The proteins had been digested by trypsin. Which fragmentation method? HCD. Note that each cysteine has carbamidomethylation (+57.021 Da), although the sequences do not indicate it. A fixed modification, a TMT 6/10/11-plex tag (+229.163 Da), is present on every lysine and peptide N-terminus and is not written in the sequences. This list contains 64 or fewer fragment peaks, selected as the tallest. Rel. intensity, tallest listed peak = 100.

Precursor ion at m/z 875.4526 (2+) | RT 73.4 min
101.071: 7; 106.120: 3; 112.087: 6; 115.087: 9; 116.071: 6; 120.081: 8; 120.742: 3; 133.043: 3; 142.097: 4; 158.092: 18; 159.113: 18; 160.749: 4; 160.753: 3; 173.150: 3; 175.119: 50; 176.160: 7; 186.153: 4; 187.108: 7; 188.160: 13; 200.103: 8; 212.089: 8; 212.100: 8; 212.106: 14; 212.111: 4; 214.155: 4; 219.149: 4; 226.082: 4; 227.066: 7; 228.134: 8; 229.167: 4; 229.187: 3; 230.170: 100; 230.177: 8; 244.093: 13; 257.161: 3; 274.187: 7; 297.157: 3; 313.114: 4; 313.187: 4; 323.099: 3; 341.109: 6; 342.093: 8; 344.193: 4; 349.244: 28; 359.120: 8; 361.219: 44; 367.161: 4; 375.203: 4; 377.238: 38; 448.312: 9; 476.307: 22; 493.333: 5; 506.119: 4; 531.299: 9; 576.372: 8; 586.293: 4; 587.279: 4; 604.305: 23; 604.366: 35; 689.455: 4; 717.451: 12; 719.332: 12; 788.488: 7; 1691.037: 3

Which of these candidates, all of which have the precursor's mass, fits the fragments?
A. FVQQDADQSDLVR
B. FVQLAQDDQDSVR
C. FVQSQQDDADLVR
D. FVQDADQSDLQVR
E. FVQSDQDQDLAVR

The peptide is FVQLAQDDQDSVR (B).

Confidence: 99%
Annotated peaks: 101.071 [immonium Q], 112.087 [immonium R-NH3], 120.081 [immonium F], 158.092 [y1-NH3], 159.113 [internal SV-CO], 175.119 [y1], 187.108 [internal SV], 200.103 [internal AQ], 228.134 [internal VQ], 230.170 [intact tag], 244.093 [internal QD], 257.161 [y2-NH3], 274.187 [y2], 313.187 [internal QLA], 344.193 [y3-NH3], 349.244 [a1], 359.120 [internal QDD], 361.219 [y3], 377.238 [b1], 448.312 [a2], 476.307 [b2], 576.372 [a3], 586.293 [y5-H2O], 587.279 [y5-NH3], 604.305 [y5], 604.366 [b3], 689.455 [a4], 717.451 [b4], 719.332 [y6], 788.488 [b5]